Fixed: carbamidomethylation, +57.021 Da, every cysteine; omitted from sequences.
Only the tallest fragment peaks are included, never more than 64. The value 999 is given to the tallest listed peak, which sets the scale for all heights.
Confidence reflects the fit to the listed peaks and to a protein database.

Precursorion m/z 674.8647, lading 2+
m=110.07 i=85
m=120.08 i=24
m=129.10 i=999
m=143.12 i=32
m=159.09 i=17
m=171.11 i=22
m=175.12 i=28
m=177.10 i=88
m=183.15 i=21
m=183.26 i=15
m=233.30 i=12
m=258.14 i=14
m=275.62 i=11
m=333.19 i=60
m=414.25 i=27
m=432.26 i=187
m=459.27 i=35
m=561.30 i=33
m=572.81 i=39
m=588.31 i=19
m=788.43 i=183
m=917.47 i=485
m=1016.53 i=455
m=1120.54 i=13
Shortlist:
1) GFKVELSEVNAR (confidence 99%)
Mods: none | Formula: C59H97N17O19 | Calculated mass: 1347.7147 Da | Error: +0.1 ppm | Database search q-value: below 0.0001 | From protein: Phosphoribosylformylglycinamidine synthase subunit PurL (purL, A0A060HNR8) | Species: Nitrososphaera viennensis | Neutral mass: 1347.715 Da
Fragment ions:
m/z 175.12: y1 +R
m/z 459.27: y4 +VNA
m/z 588.31: y5 +E
m/z 788.43: y7 +LS
m/z 917.47: y8 +E
m/z 1016.53: y9 +V
m/z 333.19: b3 +GFK
m/z 432.26: b4 +V
m/z 561.30: b5 +E
m/z 414.25: b4-18
m/z 177.10: a2
m/z 120.08: imm F

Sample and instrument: Sample: Nitrososphaera viennensis EN76. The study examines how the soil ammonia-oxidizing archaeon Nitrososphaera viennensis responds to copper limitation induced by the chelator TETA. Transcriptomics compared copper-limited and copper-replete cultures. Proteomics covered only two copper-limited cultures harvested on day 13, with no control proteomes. The proteins were cleaved with trypsin. Mass spectrometer used: Q Exactive Plus. Fragment peaks have been charge-reduced to 1+ wherever their charge could be determined.